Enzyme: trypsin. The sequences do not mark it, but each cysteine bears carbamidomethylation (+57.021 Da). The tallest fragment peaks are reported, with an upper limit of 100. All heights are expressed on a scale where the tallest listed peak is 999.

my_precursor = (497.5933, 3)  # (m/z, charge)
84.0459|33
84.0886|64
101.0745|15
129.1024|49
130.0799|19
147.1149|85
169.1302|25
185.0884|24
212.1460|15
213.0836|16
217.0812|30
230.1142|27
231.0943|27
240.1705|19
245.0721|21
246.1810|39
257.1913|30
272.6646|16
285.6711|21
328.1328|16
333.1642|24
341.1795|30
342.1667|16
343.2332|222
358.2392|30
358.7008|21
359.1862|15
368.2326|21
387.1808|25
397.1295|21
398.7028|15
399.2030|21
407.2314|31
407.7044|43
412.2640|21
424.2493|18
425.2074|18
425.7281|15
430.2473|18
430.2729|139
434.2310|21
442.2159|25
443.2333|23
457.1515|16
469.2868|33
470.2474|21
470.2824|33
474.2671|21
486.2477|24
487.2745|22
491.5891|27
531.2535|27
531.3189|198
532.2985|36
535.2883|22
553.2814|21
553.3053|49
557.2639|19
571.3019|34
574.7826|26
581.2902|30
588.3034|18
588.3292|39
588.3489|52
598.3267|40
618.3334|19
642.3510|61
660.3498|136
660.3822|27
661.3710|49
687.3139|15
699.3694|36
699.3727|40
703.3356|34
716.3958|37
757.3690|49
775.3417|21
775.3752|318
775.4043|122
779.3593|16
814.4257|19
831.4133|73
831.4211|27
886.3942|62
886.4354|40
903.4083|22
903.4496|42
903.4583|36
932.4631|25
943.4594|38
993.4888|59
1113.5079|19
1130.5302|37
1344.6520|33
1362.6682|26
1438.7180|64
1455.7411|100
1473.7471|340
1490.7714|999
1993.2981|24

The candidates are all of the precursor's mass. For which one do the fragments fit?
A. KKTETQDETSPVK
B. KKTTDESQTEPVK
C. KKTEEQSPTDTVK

Option A, KKTETQDETSPVK. Matching the b and y ions to the spectrum gives 18 for A, 8 for B and 8 for C.

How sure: 99%
Fragment matches: 1490.7714: parent, 775.3752: y7, 343.2332: y3, 531.3189: y5, 430.2729: y4, 660.3498: y6, 147.1149: y1, 642.3510: y6-H2O, 129.1024: b2²⁺, 757.3690: y7-H2O, 407.7044: b7-NH3²⁺, 903.4496: y8, 246.1810: y2, 588.3292: b5, 716.3958: b6, 1130.5302: b10-H2O, 699.3694: b6-NH3, 571.3019: b5-NH3, 1344.6520: b12, 358.2392: b3, 491.5891: parent-H2O³⁺, 531.2535: b9²⁺, 831.4211: b7, 574.7826: b10²⁺, 1362.6682: y12, 285.6711: b5-H2O²⁺, 358.7008: b6²⁺, 240.1705: b2-NH3